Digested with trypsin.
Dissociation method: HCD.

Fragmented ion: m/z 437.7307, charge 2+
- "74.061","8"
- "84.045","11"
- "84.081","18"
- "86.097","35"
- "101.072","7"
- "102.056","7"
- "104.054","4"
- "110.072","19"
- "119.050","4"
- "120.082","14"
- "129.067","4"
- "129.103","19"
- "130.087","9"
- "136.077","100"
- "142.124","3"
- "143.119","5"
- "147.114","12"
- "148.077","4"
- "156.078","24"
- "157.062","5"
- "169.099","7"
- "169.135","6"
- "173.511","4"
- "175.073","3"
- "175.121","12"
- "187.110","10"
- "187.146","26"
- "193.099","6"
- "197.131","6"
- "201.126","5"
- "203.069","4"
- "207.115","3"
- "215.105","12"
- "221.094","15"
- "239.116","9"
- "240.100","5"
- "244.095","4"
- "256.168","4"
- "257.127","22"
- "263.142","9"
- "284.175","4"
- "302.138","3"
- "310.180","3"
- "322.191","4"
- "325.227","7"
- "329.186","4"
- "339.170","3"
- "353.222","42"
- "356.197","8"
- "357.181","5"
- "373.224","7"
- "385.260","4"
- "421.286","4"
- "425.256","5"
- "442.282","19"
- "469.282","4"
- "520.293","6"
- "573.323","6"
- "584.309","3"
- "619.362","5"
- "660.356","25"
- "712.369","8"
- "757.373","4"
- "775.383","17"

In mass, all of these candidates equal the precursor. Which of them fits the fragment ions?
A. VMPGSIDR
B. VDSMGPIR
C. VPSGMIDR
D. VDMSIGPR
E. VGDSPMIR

VDSMGPIR, labeled B. Match counts for b and y ions: 2 for A, 8 for B, 3 for C, 5 for D and 2 for E.

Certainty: 99%
Explained peaks: 86.10 -> imm L/I, 660.36 -> y6, 442.28 -> y4, 775.38 -> y7, 175.12 -> y1, 215.11 -> b2, 187.11 -> a2, 573.32 -> y5, 425.26 -> y4-NH3, 757.37 -> y7-H2O, 385.26 -> y3, 104.05 -> imm M, 302.14 -> b3